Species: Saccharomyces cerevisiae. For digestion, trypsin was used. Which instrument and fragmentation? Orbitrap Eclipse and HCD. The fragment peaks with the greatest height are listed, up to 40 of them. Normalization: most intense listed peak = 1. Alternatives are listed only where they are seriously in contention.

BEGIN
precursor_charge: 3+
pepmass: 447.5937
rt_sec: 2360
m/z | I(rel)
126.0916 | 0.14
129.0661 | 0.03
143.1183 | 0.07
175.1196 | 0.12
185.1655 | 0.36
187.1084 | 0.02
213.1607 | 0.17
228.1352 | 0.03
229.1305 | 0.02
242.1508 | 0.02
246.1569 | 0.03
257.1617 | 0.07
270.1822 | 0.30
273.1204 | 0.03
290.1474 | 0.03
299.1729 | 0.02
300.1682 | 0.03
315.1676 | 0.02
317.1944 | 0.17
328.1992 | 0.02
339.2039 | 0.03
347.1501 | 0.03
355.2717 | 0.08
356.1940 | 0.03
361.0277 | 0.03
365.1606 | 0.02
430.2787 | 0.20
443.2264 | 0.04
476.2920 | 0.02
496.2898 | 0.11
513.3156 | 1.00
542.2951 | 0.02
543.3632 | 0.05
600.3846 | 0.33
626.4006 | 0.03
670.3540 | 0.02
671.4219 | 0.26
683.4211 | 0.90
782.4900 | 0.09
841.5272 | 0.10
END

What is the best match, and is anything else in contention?
GAVSGQK[Acetyl]AGLIAAR (confidence 99%)

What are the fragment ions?
126.0916: immonium K(ac)-NH3
129.0661: b2
143.1183: immonium K(ac)
175.1196: y1
228.1352: b3
229.1305: y2-NH3
242.1508: int(AGL)
246.1569: y2
273.1204: int(SGQ)
299.1729: int(K[Acetyl]AG)
300.1682: y3-NH3
315.1676: b4
317.1944: y3
356.1940: int(GQK[Acetyl])
430.2787: y4
443.2264: int(SGQK[Acetyl])
543.3632: y5
600.3846: y6
670.3540: b7
671.4219: y7
841.5272: y8

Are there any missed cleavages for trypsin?
Missed sites: 0.

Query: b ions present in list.
b2, b3, b4 and b7.

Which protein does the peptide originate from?
Large ribosomal subunit protein uL2B (RPL2B, P0CX46), residues 228 to 241.